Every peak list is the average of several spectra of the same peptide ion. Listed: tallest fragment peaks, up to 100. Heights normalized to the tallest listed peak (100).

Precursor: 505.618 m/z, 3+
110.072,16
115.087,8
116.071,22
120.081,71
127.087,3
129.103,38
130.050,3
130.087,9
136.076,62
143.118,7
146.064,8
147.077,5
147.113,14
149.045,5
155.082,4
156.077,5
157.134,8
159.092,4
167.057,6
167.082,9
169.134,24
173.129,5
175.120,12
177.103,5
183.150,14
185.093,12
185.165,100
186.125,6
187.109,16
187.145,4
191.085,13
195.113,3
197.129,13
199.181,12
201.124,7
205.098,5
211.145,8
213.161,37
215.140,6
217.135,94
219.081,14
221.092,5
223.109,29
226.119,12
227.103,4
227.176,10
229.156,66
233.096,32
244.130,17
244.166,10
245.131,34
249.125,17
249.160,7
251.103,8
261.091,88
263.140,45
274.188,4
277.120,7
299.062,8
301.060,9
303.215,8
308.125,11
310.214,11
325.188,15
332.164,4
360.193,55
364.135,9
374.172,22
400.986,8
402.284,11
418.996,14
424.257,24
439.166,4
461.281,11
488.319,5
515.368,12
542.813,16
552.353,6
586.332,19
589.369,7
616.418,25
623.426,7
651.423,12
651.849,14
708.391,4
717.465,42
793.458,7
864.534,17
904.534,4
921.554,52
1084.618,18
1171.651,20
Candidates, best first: {"VLMSYGFTTIVRK": "99%"}
Modified residues: none
Molecular formula: C70H115N17O18S
Cleavages seen: 12 of 12
Fragment annotation: 147.113 = y1 | 303.215 = y2 | 402.284 = y3 | 515.368 = y4 | 616.418 = y5 | 717.465 = y6 | 864.534 = y7 | 921.554 = y8 | 461.281 = y8++ | 1084.618 = y9 | 542.813 = y9++ | 1171.651 = y10 | 586.332 = y10++ | 651.849 = y11++ | 708.391 = y12++ | 213.161 = b2 | 129.103 = y1-H2O | 130.087 = y1-NH3 | 424.257 = y7-NH3++ | 904.534 = y8-NH3 | 185.165 = a2 | 308.125 = internal SYG | 332.164 = internal LMS | 439.166 = internal MSYG | 120.081 = imm(F) | 136.076 = imm(Y)

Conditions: This sample is of Escherichia coli origin. Fragmentation used: HCD.